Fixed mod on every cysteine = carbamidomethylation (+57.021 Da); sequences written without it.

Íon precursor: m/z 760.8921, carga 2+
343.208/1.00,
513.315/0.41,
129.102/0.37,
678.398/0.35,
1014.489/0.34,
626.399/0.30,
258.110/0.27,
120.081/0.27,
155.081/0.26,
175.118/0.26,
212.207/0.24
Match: IGEAM[Oxidation]DYVLAVAPR
Conf.: very likely, 90%
Mods: oxidation on M5
Monoisotopic mass: 1519.7705 Da
Precursor error: -0.5 ppm
Share of listed intensity explained: 55%
Cleavages seen: 4 of 13
Measured neutral mass: 1519.770 Da
Peak annotations:
mz,ion
343.208,y3
513.315,y5
626.399,y6
258.110,internal-GEA
175.118,y1

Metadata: The origin of the sample is Microbacterium sp. The sample: strain: HG3. The proteins underwent trypsin digestion. Acquisition was done on Q Exactive HF.